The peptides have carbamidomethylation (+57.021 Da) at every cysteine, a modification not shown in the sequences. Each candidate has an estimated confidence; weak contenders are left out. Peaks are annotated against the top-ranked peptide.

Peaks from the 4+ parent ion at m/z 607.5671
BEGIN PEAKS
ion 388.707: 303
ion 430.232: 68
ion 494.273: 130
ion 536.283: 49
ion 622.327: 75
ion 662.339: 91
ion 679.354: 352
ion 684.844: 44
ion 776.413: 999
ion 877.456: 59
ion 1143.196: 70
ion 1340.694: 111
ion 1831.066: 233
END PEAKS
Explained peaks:
  494.273 y4
  622.327 y5
  679.354 y6
  776.413 y7
  388.707 y7^2+
  877.456 y8
Rank 1: IKFYKLNTDESPNTPGQYGVR
Reliability: 90%
Also possible: nothing close
Elemental formula: C109H167N29O34
Monoisotopic mass: 2426.2230 Da
Error: +6.7 ppm
Intensity explained: 74%
Backbone bonds with an ion: 5 of 20
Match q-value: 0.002
Precursor neutral mass: 2426.239 Da

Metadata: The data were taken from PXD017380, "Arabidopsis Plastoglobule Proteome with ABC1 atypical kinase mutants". The origin of the sample is Arabidopsis thaliana. Experimental condition: strain: Col-0; time: 2.5 weeks growth; medium: soil, 16 hour photoperiod. The protease here was trypsin. Instrument: Q Exactive.